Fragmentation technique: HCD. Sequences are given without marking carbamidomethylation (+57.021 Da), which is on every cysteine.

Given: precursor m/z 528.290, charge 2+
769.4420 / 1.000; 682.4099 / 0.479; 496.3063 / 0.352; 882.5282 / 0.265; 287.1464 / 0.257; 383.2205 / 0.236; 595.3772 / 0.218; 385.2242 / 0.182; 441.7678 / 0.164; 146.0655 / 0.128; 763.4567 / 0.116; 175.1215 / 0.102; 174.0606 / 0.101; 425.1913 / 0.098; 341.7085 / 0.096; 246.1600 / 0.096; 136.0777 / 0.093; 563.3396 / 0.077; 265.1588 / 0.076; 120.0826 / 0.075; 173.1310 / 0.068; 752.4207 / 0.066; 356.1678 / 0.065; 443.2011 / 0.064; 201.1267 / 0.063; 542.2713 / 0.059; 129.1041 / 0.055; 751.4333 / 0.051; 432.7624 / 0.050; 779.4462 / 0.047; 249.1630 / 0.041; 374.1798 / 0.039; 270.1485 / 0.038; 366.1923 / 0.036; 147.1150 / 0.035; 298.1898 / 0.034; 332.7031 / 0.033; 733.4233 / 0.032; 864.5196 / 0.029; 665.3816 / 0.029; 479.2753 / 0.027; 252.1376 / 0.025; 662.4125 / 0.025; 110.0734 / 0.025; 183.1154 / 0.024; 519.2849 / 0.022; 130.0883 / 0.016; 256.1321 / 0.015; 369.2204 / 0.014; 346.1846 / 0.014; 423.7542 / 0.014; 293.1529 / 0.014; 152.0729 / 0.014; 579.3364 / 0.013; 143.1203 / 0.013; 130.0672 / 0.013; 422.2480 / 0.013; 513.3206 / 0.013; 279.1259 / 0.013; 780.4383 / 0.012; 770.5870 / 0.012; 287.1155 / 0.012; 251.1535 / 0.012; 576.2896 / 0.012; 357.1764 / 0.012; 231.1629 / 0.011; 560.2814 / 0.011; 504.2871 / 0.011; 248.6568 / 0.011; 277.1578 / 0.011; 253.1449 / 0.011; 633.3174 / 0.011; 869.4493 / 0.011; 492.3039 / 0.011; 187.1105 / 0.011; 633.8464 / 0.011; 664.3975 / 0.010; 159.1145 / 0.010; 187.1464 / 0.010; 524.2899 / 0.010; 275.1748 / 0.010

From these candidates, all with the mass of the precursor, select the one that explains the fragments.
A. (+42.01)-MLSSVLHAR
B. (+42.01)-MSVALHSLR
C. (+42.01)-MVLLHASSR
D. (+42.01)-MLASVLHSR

Choice A, (+42.01)-MLSSVLHAR.

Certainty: 0.99
Peak labels:
* 110.0734 = imm(H)
* 146.0655 = a1
* 159.1145 = SV-CO internal
* 173.1310 = LS-CO internal
* 174.0606 = b1
* 175.1215 = y1
* 183.1154 = LS-H2O internal
* 187.1105 = SV internal
* 201.1267 = LS internal
* 246.1600 = y2
* 248.6568 = y4^2
* 251.1535 = LH internal
* 287.1464 = b2
* 298.1898 = y5^2
* 332.7031 = y6-H2O^2
* 341.7085 = y6^2
* 346.1846 = a3
* 356.1678 = b3-H2O
* 366.1923 = y3-NH3
* 374.1798 = b3
* 383.2205 = y3
* 385.2242 = y7^2
* 432.7624 = y8-H2O^2
* 441.7678 = y8^2
* 443.2011 = b4-H2O
* 479.2753 = y4-NH3
* 496.3063 = y4
* 519.2849 = prec-H2O^2
* 542.2713 = b5-H2O
* 560.2814 = b5
* 595.3772 = y5
* 664.3975 = y6-H2O
* 665.3816 = y6-NH3
* 682.4099 = y6
* 751.4333 = y7-H2O
* 752.4207 = y7-NH3
* 769.4420 = y7
* 864.5196 = y8-H2O
* 882.5282 = y8